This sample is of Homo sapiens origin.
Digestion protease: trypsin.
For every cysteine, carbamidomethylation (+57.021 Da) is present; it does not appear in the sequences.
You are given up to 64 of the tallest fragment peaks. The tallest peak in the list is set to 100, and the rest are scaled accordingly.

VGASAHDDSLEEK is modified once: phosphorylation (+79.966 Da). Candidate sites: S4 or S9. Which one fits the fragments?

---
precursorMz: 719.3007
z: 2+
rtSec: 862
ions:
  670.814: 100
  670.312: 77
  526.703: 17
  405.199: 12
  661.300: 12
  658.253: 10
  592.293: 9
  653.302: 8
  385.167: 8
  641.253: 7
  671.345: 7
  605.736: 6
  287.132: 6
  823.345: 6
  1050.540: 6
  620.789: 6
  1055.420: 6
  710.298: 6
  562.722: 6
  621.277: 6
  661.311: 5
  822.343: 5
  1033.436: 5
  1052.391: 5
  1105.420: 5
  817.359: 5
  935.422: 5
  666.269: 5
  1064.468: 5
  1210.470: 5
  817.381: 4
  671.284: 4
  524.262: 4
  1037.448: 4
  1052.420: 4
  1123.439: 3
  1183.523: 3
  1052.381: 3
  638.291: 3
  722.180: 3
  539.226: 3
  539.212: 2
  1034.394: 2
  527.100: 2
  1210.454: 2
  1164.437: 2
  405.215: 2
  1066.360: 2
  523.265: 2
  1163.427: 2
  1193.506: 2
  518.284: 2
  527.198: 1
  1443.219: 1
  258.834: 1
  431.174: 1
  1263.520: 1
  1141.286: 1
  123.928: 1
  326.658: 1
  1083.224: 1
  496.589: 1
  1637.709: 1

Modified at S9: VGASAHDDS(+79.97)LEEK. Modification at S9 explains y8²⁺ at 526.703, y8 at 1052.391 and y9 at 1123.439; modification at S4 does not.

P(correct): 99%
Fragment assignments: 405.20 = y3 | 518.28 = y4 | 523.27 = b6 | 526.70 = y8²⁺ | 605.74 = y10²⁺ | 638.29 = b7 | 641.25 = y11²⁺ | 670.31 = precursor-H3PO4²⁺ | 670.81 = precursor-H3PO4²⁺ M+1 | 710.30 = precursor-H2O²⁺ | 817.36 = y7-H3PO4 | 822.34 = b9-H3PO4 | 935.42 = b10-H3PO4 | 1034.39 = y8-H2O | 1052.39 = y8 | 1064.47 = b11-H3PO4 | 1105.42 = y9-H2O | 1123.44 = y9 | 1183.52 = y11-H3PO4 | 1193.51 = b12-H3PO4 | 1210.47 = y10